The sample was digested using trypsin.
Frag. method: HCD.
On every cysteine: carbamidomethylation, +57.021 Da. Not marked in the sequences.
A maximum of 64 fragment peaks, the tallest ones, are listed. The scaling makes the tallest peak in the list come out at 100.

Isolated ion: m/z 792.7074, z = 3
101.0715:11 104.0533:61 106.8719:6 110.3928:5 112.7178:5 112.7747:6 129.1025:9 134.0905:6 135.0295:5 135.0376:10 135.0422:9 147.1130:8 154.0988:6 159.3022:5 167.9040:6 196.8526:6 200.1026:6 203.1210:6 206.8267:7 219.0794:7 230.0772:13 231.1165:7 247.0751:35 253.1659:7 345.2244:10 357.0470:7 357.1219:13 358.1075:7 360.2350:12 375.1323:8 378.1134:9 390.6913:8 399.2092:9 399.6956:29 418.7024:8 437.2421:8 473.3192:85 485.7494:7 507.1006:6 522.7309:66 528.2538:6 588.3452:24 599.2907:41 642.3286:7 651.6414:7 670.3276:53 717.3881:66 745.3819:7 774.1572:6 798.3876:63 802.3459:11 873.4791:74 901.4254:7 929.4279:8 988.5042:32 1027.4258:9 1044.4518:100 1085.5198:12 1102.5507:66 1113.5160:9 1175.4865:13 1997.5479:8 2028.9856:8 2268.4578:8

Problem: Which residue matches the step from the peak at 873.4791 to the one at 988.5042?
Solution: That is a gap of 115.0251, so it matches aspartate (D) (residue mass 115.0269).

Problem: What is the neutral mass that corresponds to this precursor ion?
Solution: 2375.100 Da, found by subtracting 1.00728 from the m/z and multiplying the difference by 3.

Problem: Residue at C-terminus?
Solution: K, that is, lysine.

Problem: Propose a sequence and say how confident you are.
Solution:
#1 NQREAAQMDMVNDGVEDLRGK, probability 99%

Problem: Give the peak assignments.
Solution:
immonium Q	101.0715
immonium M	104.0533
y1-H2O	129.1025
y1	147.1130
int(AQ)	200.1026
int(MV-CO)	203.1210
int(MD-CO)	219.0794
int(ND)	230.0772
int(MV)	231.1165
int(MD)	247.0751
y3	360.2350
int(QMD)	375.1323
int(MDM)	378.1134
b7-H2O(2+)	390.6913
b3	399.2092
b7(2+)	399.6956
y8(2+)	437.2421
y4	473.3192
y9-H2O(2+)	485.7494
b9(2+)	522.7309
b4	528.2538
y5	588.3452
b5	599.2907
a6	642.3286
b6	670.3276
y6	717.3881
b7	798.3876
y8	873.4791
a8	901.4254
b8	929.4279
y9	988.5042
b9-NH3	1027.4258
b9	1044.4518
y10-NH3	1085.5198
y10	1102.5507
b10	1175.4865

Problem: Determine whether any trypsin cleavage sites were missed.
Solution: 2 missed, following R3 and R19.